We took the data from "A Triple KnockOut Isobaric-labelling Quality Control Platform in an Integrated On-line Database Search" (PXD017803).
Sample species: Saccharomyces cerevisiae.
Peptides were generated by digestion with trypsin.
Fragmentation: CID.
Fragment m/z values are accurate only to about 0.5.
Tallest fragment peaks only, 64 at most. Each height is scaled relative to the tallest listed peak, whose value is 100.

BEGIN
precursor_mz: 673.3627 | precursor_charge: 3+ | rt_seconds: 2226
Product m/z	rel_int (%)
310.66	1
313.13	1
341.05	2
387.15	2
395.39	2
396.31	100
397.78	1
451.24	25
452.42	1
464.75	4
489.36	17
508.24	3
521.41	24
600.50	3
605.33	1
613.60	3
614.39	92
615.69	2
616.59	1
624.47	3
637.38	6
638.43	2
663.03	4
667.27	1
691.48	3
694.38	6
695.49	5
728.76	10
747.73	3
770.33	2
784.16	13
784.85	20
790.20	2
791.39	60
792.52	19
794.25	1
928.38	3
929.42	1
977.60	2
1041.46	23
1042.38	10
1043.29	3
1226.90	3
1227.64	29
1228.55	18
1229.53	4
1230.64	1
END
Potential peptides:
#1 [iTRAQ8plex]-MYEEALWPGWK[iTRAQ8plex], probability 99%
PTMs: an iTRAQ 8-plex tag on the N-terminus and an iTRAQ 8-plex tag on K11 | Elemental formula: C82[13C]14H140N20[15N]2O23S | Calculated monoisotopic mass: 2017.0593 Da | Bond coverage: 6 of 10 | Source protein: Flavohemoprotein (YHB1, P39676) | Protein positions: 140-150 | Protein's organism: Saccharomyces cerevisiae | Stretches of unproven order: M1-A5
Peak annotations:
- y4++, 396.31
- y1+, 451.24
- y1+ 13C, 452.42
- b5++, 464.75
- y5++, 489.36
- b6++, 521.41
- b7++, 614.39
- y2+, 637.38
- y2+ 13C, 638.43
- b8++, 663.03
- b9++, 691.48
- y3+, 694.38
- b10++, 784.85
- y4+, 791.39
- y4+ 13C, 792.52
- b5+, 928.38
- b5+ 13C, 929.42
- y5+, 977.60
- b6+, 1041.46
- b6+ 13C, 1042.38
- b7+, 1227.64
- b7+ 13C, 1228.55